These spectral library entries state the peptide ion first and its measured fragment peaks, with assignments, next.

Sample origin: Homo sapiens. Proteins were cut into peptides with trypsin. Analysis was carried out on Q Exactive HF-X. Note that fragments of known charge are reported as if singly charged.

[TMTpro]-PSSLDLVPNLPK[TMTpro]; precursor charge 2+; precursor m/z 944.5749
pk 110.072 44
pk 120.081 32
pk 167.082 15
pk 175.119 15
pk 179.170 13
pk 184.108 13 (internal PN-CO)
pk 212.103 102 (internal PN)
pk 230.170 122
pk 232.177 23
pk 233.180 46
pk 297.192 12
pk 300.444 26
pk 305.214 153 (intact tag)
pk 319.210 16
pk 323.224 25
pk 325.187 55 (internal PNL)
pk 387.236 37
pk 388.198 12
pk 388.288 55
pk 392.250 37
pk 451.321 139 (y1)
pk 461.305 37 (a2)
pk 463.284 13
pk 489.300 78 (b2)
pk 500.236 18
pk 507.276 17
pk 548.374 1000 (y2)
pk 558.322 38 (b3-H2O)
pk 568.346 21
pk 576.332 123 (b3)
pk 626.347 15
pk 649.421 19
pk 661.421 43 (a4)
pk 661.458 132 (y3)
pk 671.405 27 (b4-H2O)
pk 689.416 98 (b4)
pk 706.445 13
pk 711.417 48
pk 715.428 12
pk 716.430 13
pk 717.436 15
pk 718.437 20
pk 775.500 38 (y4)
pk 786.474 32
pk 804.444 886 (b5)
pk 855.525 41 (y5-NH3)
pk 860.471 15
pk 872.554 708 (y5)
pk 889.532 84 (a6)
pk 899.518 18 (b6-H2O)
pk 917.528 718 (b6)
pk 971.628 18 (y6)
pk 972.624 27
pk 988.602 40 (a7)
pk 989.605 55
pk 998.586 15 (b7-H2O)
pk 999.591 17 (b7-H2O 13C)
pk 1016.596 585 (b7)
pk 1227.692 41 (b9)
pk 1341.778 33
pk 1728.020 16
pk 1733.014 31
pk 1871.124 11
pk 1889.149 67
Confidence in the match: 99%

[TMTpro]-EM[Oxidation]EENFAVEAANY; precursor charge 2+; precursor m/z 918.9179
pk 110.072 57
pk 120.081 343 (immonium F)
pk 136.076 89 (immonium Y)
pk 138.055 106
pk 171.113 64
pk 175.119 148
pk 186.088 51
pk 209.551 95
pk 229.118 87
pk 230.170 232
pk 232.177 51
pk 233.180 89
pk 262.071 55
pk 279.098 65 (y2-NH3)
pk 296.125 56 (y2)
pk 305.214 228 (intact tag)
pk 323.225 86
pk 355.671 41
pk 362.236 141
pk 376.251 78
pk 388.288 60
pk 404.284 44
pk 405.278 54
pk 420.193 57
pk 420.242 41
pk 433.273 83
pk 434.257 70 (b1)
pk 451.321 320
pk 564.405 77
pk 580.307 194
pk 581.291 75 (b2)
pk 603.381 79
pk 605.396 102
pk 651.436 64
pk 679.374 87
pk 710.337 93 (b3)
pk 738.472 84
pk 839.379 109 (b4)
pk 889.426 64 (b5-CH4SO)
pk 895.450 175
pk 935.409 78 (b5-H2O)
pk 942.560 184
pk 952.473 46
pk 953.422 499 (b5)
pk 1036.495 144 (b6-CH4SO)
pk 1047.534 43
pk 1057.587 44
pk 1082.476 76 (b6-H2O)
pk 1099.541 52
pk 1100.490 1000 (b6)
pk 1107.529 107 (b7-CH4SO)
pk 1158.640 67
pk 1171.528 200 (b7)
pk 1215.636 48
pk 1257.703 50
pk 1290.832 123
pk 1657.858 44
pk 1675.040 191
pk 1675.863 180
pk 1680.060 195
pk 1680.883 99
pk 1819.012 99
pk 1836.181 143
pk 1836.999 179
Confidence in the match: 99%